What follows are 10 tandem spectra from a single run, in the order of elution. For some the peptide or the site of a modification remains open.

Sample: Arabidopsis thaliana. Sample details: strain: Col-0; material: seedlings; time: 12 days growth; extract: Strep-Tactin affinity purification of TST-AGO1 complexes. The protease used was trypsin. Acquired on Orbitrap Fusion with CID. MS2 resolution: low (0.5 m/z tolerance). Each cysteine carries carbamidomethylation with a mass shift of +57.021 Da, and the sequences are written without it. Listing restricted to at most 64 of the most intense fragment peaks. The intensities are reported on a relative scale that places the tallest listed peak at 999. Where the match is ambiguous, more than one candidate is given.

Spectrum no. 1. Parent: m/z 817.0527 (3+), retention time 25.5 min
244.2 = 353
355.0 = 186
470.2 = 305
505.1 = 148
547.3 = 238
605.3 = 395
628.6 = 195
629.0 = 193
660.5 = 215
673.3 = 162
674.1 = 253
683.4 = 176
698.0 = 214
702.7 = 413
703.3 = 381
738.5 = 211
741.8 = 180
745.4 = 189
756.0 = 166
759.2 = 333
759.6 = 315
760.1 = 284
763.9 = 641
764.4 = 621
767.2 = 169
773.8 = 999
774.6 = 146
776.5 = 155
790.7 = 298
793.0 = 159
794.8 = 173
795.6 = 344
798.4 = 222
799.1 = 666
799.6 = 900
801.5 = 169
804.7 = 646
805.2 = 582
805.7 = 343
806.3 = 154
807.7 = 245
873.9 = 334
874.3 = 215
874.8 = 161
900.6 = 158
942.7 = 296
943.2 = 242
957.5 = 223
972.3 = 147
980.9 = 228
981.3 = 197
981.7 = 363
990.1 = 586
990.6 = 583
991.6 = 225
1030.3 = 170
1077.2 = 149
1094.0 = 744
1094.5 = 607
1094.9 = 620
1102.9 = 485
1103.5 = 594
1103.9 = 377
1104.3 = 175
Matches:
1. ESSSSSHSQHGEDRVATPVPEPK as its M+1 isotope (0.80)
Assignments: 244.2 [y2], 605.3 [y11(2+)], 629.0 [y17(3+)], 698.0 [y13(2+)], 702.7 [b7], 874.3 [y16(2+)], 900.6 [b9-NH3], 942.7 [y17(2+)], 981.3 [b19-H2O(2+)], 990.1 [b19(2+)], 1094.0 [y10], 1103.5 [b21(2+)]

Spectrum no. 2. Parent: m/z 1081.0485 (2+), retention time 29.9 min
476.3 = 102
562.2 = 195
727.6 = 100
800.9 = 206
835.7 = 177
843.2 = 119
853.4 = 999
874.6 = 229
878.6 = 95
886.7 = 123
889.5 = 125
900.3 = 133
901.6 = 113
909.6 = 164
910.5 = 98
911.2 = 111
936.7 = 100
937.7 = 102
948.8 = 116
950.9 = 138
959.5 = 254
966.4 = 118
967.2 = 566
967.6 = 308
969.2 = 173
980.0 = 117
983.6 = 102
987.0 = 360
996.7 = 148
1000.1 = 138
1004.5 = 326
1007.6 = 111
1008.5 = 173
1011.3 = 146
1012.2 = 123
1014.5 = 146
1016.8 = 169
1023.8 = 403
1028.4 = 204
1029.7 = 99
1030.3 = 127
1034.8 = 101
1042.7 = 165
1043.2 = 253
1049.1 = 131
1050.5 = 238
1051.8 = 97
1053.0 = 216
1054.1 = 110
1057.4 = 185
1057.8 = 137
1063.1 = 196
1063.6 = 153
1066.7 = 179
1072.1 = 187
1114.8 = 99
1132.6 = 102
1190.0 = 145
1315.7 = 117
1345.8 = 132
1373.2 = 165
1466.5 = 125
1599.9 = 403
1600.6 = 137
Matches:
1. IYHFPQNKEENQSRLEK as its M+1 isotope (0.70)
Assignments: 874.6 [y7], 900.3 [b7], 1023.8 [y16(2+)], 1028.4 [b8], 1132.6 [y9], 1599.9 [y13]

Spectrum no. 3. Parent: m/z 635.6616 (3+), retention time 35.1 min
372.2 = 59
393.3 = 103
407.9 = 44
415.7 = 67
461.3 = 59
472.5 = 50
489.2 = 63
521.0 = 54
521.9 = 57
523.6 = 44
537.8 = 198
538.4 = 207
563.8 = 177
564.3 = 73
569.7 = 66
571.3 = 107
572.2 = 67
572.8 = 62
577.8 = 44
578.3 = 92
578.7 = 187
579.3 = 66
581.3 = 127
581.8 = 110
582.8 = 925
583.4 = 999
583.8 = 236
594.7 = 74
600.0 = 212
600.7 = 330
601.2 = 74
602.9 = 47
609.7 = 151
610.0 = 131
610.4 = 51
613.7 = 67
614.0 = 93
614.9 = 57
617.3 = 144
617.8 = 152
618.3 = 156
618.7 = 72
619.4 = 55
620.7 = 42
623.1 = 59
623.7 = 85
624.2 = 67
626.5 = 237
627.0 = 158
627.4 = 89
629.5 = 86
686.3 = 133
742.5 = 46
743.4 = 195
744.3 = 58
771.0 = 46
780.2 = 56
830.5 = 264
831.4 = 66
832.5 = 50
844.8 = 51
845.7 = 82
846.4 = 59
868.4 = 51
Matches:
1. KRLEVDYGLSGPNEGNR as its M+1 isotope (0.85)
Assignments: 537.8 [b9(2+)], 571.3 [y5-H2O], 581.3 [b10(2+)], 582.8 [y11(2+)], 610.0 [b11(2+)], 626.5 [b5], 629.5 [p-H2O(3+)], 686.3 [y6], 743.4 [y7], 744.3 [y7 iso1], 830.5 [y8], 831.4 [y8 iso1]

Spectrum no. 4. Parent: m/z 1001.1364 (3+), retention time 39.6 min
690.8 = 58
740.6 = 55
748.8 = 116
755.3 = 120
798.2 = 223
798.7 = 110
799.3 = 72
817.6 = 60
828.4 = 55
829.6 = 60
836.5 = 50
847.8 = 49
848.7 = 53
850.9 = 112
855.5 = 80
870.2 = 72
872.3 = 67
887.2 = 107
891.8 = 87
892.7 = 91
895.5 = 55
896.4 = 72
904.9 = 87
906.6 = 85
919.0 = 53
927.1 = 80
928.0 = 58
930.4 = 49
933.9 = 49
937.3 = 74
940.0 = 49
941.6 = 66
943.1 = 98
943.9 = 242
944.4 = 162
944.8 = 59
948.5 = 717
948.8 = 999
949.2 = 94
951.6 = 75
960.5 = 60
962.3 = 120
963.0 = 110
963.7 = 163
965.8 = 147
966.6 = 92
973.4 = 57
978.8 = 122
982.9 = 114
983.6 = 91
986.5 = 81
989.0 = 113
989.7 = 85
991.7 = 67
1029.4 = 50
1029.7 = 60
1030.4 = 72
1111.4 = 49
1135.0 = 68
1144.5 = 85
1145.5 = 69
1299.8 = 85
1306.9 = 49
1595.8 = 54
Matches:
1. HNTACPSRNETEVVVNYNSNPVDVER as its M+1 isotope (0.75)
Assignments: 748.8 [b13(2+)], 798.2 [b14(2+)], 828.4 [y7], 847.8 [b15(2+)], 904.9 [b16(2+)], 943.1 [b25(3+)], 986.5 [b17(2+)], 1029.4 [y9], 1144.5 [b20(2+)], 1299.8 [b23(2+)], 1595.8 [b14]

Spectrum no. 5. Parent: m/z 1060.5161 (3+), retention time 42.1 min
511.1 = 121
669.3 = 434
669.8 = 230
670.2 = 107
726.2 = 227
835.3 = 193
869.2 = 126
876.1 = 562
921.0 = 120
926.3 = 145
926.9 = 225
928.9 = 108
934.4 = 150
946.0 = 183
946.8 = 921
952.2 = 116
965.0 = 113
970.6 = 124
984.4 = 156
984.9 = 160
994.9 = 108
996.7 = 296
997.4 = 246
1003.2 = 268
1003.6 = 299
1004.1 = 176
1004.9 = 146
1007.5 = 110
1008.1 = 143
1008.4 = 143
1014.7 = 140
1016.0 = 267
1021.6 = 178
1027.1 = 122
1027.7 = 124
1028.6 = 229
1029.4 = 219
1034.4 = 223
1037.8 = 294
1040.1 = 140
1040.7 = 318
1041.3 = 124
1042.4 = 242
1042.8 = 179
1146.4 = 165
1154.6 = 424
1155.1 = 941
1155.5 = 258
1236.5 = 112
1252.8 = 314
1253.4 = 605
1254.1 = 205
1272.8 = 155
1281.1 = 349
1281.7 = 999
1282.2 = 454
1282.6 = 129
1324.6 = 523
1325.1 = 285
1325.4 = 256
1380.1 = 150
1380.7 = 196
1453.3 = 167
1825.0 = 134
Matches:
1. ATTEQSGPVGGDNVDSNVLPYCSINKAEKK as its M+1 isotope (0.70)
2. ATTEQSGPVGGDNVDSN(deam)VLPYCSINKAEKK (0.05)
Assignments for the first candidate: 669.3 [y11(2+)], 726.2 [y12(2+) or y19-H2O(3+)], 876.1 [y15(2+)], 926.3 [y26(3+)], 1040.1 [y18(2+)], 1154.6 [y21(2+)], 1252.8 [y23(2+)], 1281.1 [y24(2+)], 1324.6 [y25(2+)]

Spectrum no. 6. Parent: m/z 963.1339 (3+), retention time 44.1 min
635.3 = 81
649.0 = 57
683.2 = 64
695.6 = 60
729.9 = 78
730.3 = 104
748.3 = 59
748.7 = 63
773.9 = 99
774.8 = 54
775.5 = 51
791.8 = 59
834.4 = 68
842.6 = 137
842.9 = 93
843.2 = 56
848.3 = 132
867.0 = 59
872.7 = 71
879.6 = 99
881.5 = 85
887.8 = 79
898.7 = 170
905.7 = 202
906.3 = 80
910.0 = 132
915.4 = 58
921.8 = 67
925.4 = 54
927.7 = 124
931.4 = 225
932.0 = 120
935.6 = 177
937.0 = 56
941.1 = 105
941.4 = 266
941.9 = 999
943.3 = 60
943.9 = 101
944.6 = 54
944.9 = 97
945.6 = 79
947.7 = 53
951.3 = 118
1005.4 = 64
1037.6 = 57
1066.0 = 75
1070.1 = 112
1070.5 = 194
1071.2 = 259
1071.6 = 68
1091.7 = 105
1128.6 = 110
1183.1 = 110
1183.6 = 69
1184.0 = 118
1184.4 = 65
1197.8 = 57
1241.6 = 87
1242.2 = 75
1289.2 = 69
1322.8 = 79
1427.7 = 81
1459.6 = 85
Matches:
1. SGM(ox)LVQDPTKEPKHDDVDEIFNQAR as its M+2 isotope (0.65)
Assignments: 635.3 [y5], 729.9 [y12(2+)], 748.3 [y6], 773.9 [b14-H2O(2+)], 842.6 [y14(2+)], 945.6 [b9], 947.7 [b17(2+)], 1070.5 [y18(2+)], 1091.7 [y9], 1241.6 [y21(2+)], 1427.7 [b13]

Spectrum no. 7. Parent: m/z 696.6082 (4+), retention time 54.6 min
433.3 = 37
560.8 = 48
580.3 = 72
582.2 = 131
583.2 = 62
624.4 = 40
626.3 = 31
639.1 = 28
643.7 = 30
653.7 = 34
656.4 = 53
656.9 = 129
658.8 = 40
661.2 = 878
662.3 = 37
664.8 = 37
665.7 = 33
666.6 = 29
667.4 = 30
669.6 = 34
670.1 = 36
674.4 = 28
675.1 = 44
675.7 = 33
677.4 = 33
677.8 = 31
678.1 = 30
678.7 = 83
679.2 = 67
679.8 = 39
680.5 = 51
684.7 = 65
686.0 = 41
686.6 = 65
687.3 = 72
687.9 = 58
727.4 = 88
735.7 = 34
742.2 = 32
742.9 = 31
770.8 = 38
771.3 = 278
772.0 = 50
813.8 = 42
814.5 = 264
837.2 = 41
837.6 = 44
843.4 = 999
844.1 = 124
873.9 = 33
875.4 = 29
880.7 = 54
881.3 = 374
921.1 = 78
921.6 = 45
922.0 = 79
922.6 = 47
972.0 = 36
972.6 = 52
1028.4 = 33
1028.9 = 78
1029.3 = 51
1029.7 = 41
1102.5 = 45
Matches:
1. AAISESNDSPFKNAKPVEGIFFGTQK as its M+1 isotope (0.95)
Assignments: 433.3 [y4], 580.3 [y5], 727.4 [y6], 771.3 [b8-NH3 or y21(3+)], 814.5 [y22(3+)], 843.4 [y23(3+)], 875.4 [b9], 881.3 [y24(3+)]

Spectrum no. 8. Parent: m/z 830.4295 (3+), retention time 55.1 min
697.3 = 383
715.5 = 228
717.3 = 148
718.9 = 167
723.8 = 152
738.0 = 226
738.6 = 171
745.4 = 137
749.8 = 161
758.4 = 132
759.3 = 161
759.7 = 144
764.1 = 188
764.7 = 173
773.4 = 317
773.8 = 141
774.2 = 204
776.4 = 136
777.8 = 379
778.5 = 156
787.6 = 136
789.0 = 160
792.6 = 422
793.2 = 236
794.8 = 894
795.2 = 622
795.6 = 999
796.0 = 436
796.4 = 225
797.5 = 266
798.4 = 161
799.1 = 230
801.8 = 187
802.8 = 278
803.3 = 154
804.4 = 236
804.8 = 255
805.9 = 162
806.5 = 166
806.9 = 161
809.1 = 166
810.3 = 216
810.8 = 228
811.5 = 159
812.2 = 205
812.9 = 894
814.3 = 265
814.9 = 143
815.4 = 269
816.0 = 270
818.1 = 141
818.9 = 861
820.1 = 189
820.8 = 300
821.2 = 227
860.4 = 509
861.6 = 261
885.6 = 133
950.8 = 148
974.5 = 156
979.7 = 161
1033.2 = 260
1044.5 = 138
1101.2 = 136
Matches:
1. DTSKGALLVNNLDSSISNQELNR as its M+1 isotope (0.50)
Assignments: 745.4 [y13(2+)], 773.4 [y6], 814.9 [b16(2+)], 860.4 [y7], 861.6 [y7 iso1], 885.6 [b9], 979.7 [b19(2+)]

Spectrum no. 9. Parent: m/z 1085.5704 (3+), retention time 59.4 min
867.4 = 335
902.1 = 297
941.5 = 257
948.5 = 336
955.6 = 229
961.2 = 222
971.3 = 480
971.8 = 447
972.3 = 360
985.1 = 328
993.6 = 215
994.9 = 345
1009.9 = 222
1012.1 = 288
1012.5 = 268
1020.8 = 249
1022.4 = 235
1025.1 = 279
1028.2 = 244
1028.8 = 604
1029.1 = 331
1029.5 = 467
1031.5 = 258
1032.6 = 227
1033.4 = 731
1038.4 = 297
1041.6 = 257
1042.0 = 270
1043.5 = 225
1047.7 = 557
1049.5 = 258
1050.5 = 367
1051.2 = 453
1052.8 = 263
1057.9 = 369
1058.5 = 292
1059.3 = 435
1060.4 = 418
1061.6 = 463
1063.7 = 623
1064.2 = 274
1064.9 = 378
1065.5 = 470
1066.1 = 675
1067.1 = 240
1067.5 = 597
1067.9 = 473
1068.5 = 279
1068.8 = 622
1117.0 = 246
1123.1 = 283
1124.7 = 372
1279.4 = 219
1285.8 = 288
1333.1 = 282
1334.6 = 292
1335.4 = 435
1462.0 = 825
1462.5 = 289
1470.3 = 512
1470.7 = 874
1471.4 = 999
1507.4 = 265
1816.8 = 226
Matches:
1. VSSPISNPQTLPQSSITLAANSSSSNVSAIAPK as its M+1 isotope (0.55)
Assignments: 955.6 [y10-H2O], 993.6 [b10-H2O], 1043.5 [y11-NH3], 1065.5 [y22(2+)], 1124.7 [b11], 1334.6 [b27(2+)], 1470.7 [b30(2+)]

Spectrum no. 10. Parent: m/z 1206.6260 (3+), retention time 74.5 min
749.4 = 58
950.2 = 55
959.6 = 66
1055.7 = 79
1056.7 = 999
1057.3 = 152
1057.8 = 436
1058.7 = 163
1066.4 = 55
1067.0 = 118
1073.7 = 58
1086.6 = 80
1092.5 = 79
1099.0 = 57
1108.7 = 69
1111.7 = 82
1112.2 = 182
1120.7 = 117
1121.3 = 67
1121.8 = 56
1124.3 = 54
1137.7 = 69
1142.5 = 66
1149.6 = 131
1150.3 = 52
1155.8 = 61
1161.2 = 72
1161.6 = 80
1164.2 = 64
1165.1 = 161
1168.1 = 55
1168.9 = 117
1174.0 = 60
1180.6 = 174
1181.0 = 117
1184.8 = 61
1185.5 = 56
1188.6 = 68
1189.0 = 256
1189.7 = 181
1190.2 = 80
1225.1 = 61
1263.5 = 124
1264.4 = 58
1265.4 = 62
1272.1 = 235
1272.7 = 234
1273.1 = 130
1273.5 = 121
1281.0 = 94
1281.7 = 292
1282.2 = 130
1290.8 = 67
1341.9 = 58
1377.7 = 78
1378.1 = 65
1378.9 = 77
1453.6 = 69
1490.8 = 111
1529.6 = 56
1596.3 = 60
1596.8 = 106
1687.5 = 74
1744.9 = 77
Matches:
1. ALQLPDYPDQKDVDSVLQTLSSFPPIVFAGEAR as its M+1 isotope (0.85)
Assignments: 749.4 [y7], 959.6 [y9], 1056.7 [y10], 1111.7 [b20-H2O(2+)], 1120.7 [b20(2+)], 1164.2 [b21(2+)], 1272.1 [b23-H2O(2+)], 1281.0 [b23(2+)], 1290.8 [y12], 1377.7 [y13], 1378.1 [b25(2+)], 1490.8 [y14], 1596.3 [y29(2+)]